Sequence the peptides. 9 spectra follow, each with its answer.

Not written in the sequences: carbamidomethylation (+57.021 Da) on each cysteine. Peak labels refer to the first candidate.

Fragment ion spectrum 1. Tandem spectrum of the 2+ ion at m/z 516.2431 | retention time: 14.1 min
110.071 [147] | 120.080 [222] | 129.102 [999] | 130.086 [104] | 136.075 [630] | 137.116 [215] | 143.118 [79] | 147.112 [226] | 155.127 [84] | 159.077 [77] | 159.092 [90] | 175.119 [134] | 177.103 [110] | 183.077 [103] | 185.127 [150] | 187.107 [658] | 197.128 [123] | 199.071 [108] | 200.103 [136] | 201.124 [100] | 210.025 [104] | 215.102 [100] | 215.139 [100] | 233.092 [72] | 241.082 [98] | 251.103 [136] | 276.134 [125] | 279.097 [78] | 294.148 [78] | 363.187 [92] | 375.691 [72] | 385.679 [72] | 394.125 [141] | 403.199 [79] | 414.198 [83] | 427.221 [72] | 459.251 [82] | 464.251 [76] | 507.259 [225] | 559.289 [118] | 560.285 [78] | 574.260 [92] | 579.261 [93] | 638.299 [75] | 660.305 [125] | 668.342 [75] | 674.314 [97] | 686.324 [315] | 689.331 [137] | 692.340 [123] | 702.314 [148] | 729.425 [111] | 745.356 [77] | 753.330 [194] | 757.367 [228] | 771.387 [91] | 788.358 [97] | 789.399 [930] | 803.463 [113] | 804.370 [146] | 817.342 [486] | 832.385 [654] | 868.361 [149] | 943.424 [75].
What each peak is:
159.09	W immonium
183.08	b2-NH3
185.13	y1
200.10	b2
559.29	y4
674.31	y5
745.36	y6
832.39	y7
943.42	y8-NH3
Proposed peptide: AQSADTSWR[Label:13C(6)15N(4)]
Match confidence: highly likely

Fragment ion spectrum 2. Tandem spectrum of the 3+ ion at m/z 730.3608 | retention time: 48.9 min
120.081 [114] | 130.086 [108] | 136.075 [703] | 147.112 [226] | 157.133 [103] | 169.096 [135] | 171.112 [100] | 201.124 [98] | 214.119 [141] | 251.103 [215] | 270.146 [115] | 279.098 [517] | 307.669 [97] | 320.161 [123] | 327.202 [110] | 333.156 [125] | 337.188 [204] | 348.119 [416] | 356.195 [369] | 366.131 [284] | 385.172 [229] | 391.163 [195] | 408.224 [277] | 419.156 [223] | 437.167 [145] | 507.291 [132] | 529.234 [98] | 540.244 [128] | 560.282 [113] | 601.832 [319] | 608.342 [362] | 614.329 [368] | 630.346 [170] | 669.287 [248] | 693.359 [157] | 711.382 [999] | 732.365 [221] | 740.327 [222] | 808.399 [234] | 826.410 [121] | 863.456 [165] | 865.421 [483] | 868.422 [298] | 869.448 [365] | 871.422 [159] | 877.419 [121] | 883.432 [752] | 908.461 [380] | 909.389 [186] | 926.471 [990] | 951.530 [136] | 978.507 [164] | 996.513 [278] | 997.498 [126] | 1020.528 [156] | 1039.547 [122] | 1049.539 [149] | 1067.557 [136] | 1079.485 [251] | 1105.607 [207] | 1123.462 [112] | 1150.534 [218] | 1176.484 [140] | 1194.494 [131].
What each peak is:
120.08	F immonium
307.67	y5++
333.16	b3
356.20	y6++
391.16	internal-AATM[Oxidation]
614.33	y5
711.38	y6
869.45	y8
908.46	y9-H2O
926.47	y9
1039.55	y10
1079.49	b11
1150.53	b12
Proposed peptide: FGQAATM[Oxidation]EGIGAIGGTPPAFNR[Label:13C(6)15N(4)]
Match confidence: highly likely

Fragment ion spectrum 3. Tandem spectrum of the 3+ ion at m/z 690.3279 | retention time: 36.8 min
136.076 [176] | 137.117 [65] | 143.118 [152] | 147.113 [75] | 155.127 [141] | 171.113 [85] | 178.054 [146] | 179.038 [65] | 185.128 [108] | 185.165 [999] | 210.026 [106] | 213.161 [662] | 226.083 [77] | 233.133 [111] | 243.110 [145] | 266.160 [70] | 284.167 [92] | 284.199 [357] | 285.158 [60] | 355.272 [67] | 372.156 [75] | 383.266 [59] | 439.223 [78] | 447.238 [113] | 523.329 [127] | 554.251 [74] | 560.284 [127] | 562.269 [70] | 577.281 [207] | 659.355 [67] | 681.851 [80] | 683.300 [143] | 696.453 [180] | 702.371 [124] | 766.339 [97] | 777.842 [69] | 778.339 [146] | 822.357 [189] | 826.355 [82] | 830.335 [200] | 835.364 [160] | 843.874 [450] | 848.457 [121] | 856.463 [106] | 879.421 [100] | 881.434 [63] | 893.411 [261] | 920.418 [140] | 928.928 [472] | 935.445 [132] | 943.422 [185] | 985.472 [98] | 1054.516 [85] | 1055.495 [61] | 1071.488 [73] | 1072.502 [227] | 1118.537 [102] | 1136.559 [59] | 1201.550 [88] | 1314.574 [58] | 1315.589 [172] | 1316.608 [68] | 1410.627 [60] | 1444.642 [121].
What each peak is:
136.08	Y immonium
137.12	y1-H2O
155.13	y1
185.17	a2
213.16	b2
266.16	y2-H2O
284.17	y2
284.20	b3
285.16	internal-AVN
372.16	internal-NQE
383.27	b4
447.24	y3
562.27	y4
777.84	y12-H2O++
778.34	y12-NH3++
822.36	y6
835.36	y13-NH3++
843.87	y13++
893.41	b15++
920.42	y15-NH3++
928.93	y15++
935.45	y7
985.47	y16++
1055.50	y8-NH3
1072.50	y8
1201.55	y9
1315.59	y10
1444.64	y11
Proposed peptide: VLAVNQENEHLMEDYEK[Label:13C(6)15N(2)]
Match confidence: almost certain

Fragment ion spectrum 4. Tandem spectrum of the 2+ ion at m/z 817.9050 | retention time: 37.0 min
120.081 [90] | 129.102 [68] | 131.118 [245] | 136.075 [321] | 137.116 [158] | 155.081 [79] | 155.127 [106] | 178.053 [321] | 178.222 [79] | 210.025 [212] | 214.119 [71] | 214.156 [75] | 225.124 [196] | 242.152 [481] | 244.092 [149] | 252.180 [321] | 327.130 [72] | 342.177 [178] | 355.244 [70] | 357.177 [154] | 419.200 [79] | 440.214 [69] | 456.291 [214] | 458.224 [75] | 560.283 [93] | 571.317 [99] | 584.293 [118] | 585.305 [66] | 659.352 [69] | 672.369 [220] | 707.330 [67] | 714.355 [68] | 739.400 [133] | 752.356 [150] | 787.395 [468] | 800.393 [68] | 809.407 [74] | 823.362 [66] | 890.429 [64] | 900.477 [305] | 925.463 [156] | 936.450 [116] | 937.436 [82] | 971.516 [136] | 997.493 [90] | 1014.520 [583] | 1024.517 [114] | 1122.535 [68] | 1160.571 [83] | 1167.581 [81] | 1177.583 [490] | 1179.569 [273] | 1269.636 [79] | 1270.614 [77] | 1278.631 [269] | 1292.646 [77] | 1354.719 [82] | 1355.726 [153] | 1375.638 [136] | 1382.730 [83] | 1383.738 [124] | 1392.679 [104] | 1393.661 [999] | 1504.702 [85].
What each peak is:
136.08	Y immonium
137.12	y1-H2O
155.13	y1
214.16	a2
225.12	b2-NH3
242.15	b2
244.09	internal-QD
355.24	y3
357.18	b3
440.21	b4-H2O
456.29	y4
458.22	b4
571.32	y5
672.37	y6
752.36	y13-H2O++
787.40	y7
900.48	y8
997.49	y9-NH3
1014.52	y9
1177.58	y10
1278.63	y11
1375.64	b12-H2O
1393.66	b12
1504.70	y13-NH3
Proposed peptide: LQDTYNLDTDTISK[Label:13C(6)15N(2)]
Match confidence: almost certain

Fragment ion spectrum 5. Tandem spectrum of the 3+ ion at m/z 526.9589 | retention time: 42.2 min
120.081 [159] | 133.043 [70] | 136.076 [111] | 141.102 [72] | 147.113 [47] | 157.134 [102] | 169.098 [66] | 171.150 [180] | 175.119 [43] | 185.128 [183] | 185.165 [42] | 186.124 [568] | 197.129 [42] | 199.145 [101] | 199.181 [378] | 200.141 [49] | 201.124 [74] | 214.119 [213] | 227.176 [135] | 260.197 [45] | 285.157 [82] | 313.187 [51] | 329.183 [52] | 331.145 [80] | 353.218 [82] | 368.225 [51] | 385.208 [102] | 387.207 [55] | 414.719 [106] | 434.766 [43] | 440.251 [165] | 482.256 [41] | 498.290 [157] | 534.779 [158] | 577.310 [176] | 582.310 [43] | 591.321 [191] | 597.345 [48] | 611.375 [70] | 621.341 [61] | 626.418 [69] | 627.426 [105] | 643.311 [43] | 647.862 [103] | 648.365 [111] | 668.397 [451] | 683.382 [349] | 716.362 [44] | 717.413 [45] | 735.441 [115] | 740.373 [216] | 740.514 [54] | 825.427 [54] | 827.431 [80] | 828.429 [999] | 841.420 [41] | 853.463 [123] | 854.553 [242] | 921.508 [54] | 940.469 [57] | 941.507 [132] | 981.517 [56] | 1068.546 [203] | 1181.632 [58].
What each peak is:
136.08	Y immonium
185.13	y1
186.12	a2
214.12	b2
285.16	b3
329.18	internal-LSQ
353.22	y3
440.25	y4
482.26	y8-H2O++
534.78	y9++
577.31	y5
582.31	y10-H2O++
591.32	y10++
647.86	y11++
648.37	y11++ isotope
683.38	y12++
740.37	y6
853.46	y7
981.52	y8
1068.55	y9
1181.63	y10
Proposed peptide: NVALLSQLYHSPAR[Label:13C(6)15N(4)]
Match confidence: almost certain

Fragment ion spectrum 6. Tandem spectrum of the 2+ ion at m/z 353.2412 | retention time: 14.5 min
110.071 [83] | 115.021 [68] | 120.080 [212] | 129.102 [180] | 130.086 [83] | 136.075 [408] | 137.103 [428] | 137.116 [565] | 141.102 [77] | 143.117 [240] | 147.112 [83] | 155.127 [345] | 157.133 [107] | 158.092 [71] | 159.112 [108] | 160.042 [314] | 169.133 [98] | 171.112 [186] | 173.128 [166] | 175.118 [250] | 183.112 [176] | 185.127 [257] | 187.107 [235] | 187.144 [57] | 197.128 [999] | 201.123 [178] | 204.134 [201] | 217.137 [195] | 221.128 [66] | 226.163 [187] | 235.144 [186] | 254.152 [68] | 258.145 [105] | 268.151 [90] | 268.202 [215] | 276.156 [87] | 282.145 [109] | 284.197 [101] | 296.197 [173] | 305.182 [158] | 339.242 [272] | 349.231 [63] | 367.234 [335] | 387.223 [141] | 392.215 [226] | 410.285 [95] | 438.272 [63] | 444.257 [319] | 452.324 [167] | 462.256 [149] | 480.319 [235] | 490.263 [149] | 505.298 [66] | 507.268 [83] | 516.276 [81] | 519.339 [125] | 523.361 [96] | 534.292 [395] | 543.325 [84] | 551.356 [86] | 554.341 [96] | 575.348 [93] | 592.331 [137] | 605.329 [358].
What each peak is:
137.12	y1-H2O
143.12	a2
155.13	y1
171.11	b2
226.16	y2
339.24	y3
367.23	b4
452.32	a5
480.32	b5
523.36	a6
551.36	b6
Proposed peptide: GIVPLAK[Label:13C(6)15N(2)]
Match confidence: highly likely

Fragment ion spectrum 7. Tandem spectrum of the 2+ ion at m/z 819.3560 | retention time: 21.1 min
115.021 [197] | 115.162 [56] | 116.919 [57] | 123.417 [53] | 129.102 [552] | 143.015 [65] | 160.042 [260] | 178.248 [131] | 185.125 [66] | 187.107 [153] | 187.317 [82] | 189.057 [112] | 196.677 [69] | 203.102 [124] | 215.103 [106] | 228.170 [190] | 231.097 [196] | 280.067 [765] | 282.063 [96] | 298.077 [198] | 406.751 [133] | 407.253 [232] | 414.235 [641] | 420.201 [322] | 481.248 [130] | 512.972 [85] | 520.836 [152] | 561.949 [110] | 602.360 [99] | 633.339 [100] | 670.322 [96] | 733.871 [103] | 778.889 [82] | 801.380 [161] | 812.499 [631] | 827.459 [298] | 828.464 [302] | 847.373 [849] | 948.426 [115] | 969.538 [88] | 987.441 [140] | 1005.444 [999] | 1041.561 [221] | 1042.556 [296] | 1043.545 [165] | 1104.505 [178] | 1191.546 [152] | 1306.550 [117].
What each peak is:
203.10	a2
231.10	b2
420.20	y4
847.37	y8
948.43	y9
987.44	y10-H2O
1005.44	y10
1104.51	y11
1191.55	y12
1306.55	y13
Proposed peptide: TETDSVGTPQSN[Deamidated]GGMR
Match confidence: highly likely

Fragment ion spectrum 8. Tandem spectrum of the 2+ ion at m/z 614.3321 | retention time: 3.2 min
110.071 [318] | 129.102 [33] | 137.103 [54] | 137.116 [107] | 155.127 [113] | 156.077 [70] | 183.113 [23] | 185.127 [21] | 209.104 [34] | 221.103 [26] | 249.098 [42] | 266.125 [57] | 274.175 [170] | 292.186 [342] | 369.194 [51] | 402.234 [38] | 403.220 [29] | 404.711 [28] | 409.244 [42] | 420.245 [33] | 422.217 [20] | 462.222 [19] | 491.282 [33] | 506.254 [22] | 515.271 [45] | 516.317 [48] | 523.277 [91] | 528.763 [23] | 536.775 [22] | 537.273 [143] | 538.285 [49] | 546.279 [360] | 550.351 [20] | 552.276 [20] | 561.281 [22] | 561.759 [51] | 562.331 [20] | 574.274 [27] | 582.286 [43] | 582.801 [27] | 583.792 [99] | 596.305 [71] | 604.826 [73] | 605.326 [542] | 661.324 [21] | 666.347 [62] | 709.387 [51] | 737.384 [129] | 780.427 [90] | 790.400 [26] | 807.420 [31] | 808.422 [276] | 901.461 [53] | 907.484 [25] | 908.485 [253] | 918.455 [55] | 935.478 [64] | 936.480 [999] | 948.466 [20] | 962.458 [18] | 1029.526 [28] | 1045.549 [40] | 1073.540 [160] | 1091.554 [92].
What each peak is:
110.07	H immonium
137.12	y1-H2O
155.13	y1
266.13	internal-QH
274.18	y2-H2O
292.19	y2
369.19	b6++
402.23	y3-H2O
403.22	y3-NH3
404.71	b7++
409.24	b3
420.25	y3
491.28	y4
528.76	b9-NH3++
537.27	b9++
538.29	b4
605.33	parent-H2O++
666.35	b5
709.39	a6
737.38	b6
780.43	a7
790.40	b7-H2O
808.42	b7
908.49	a8
936.48	b8
948.47	y8
1045.55	a9
1073.54	b9
Proposed peptide: R[Label:13C(6)15N(4)]LEEQAAQHK[Label:13C(6)15N(2)]
Match confidence: almost certain

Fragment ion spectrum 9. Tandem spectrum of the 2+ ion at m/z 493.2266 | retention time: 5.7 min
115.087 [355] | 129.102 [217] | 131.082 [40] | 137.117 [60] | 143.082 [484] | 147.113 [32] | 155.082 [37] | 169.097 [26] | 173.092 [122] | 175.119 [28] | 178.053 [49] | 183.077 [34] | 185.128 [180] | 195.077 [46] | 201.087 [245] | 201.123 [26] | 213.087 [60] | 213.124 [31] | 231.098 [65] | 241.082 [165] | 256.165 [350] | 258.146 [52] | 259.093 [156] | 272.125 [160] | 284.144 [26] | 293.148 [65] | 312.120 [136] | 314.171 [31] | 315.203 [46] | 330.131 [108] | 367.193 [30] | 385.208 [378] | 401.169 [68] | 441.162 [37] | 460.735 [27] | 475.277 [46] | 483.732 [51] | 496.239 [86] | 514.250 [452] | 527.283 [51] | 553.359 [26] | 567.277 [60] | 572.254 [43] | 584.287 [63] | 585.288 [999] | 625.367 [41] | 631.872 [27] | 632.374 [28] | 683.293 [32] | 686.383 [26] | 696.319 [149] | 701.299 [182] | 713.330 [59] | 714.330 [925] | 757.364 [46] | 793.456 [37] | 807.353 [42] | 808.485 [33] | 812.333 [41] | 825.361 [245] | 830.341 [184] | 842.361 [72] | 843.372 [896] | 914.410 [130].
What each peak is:
115.09	a2
143.08	b2
173.09	internal-AE-CO
183.08	internal-AE-H2O
185.13	y1
201.09	internal-AE
231.10	internal-EE-CO
241.08	internal-EE-H2O
256.17	y2
259.09	internal-EE
272.13	b3
284.14	y5-H2O++
293.15	y5++
312.12	internal-AEE-H2O
330.13	internal-AEE
367.19	y3-H2O
385.21	y3
401.17	b4
496.24	y4-H2O
514.25	y4
567.28	y5-H2O
585.29	y5
696.32	y6-H2O
714.33	y6
825.36	y7-H2O
843.37	y7
914.41	y8
Proposed peptide: AAEEAEEAR[Label:13C(6)15N(4)]
Match confidence: almost certain

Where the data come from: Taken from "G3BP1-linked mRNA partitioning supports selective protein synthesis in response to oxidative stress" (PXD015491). Sample: Homo sapiens. The sample: strain: PC-3; material: cells; extract: streptavidin pull-down of APEX-biotinylated proteins; silac mix: light empty-vector APEX control and heavy APEX-G3BP1. The protease here was trypsin. Peptides were fragmented with HCD and the spectra were recorded on Orbitrap Fusion Lumos.